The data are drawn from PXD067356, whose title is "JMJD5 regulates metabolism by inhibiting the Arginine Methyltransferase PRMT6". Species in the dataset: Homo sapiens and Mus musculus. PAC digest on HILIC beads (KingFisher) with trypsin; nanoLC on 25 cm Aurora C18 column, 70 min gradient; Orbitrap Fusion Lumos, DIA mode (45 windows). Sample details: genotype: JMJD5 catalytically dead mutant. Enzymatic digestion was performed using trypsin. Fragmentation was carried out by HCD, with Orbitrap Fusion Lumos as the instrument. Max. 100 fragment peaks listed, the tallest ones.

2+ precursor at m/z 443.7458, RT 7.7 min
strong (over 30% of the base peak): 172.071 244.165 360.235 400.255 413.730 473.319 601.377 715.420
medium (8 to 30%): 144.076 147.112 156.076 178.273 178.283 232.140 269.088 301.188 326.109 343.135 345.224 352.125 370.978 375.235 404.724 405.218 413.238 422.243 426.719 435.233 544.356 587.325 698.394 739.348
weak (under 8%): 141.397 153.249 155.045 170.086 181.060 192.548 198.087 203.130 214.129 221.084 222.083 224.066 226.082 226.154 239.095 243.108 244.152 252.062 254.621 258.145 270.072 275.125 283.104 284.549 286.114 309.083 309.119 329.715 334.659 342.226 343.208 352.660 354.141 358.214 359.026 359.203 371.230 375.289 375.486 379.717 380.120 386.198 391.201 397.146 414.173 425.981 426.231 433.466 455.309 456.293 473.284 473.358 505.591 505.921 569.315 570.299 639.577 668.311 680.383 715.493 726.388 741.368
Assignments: y1 at 147.112; y3 at 360.235; y4 at 473.319; y5 at 544.356; y6 at 601.377; y7 at 715.420; y7^2 at 358.214; b1 at 172.071; b2 at 286.114; b3 at 343.135; b4 at 414.173; y3-H2O at 342.226; y3-NH3 at 343.208; y4-H2O at 455.309; y4-NH3 at 456.293; y7-NH3 at 698.394; b2-NH3 at 269.088; b3-NH3 at 326.109; b4-NH3 at 397.146; a1 at 144.076; precursor-NH3^2 at 435.233; GR internal at 214.129; NGA internal at 243.108
Top candidate: (+43.01)-QNGAIGRK (highly likely, 85%)
Chemical formula: C35H63N15O12
Theoretical neutral mass: 885.4781 Da
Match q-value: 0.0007
Precursor neutral mass: 885.477 Da